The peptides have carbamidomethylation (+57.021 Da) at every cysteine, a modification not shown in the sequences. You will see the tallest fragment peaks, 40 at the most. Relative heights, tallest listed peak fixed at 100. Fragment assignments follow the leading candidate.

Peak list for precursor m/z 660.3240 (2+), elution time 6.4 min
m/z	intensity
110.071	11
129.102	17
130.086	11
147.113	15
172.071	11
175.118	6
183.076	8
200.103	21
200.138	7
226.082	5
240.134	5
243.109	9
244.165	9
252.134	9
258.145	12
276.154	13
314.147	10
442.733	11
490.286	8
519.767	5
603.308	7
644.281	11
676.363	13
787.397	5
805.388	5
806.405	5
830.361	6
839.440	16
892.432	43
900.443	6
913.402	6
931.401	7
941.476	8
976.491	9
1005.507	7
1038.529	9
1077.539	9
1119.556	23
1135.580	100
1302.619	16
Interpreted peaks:
ion	m/z
y1 +K	147.113
y2 +E	276.154
y4 +TL	490.286
y5 +W	676.363
y6 +Y	839.440
y7 +H	976.491
y8 +T	1077.539
y10++ +GA	603.308
b2 +NG	172.071
b3 +A	243.109
b6 +THY	644.281
b7 +W	830.361
b8 +T	931.401
y1-H2O	129.102
y1-NH3	130.086
y2-H2O	258.145
b3-NH3	226.082
b8-H2O	913.402
imm(H)	110.071
Assignment: NGATHYWTLEK
Estimated probability: 99%
Could also be: none
Molecular formula: C60H86N16O18
Error: +2.2 ppm
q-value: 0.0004
Order taken from the database: none

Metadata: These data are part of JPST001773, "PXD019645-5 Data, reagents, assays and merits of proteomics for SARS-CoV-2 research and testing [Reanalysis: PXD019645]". The digestion used trypsin. The data come from Orbitrap Fusion Lumos.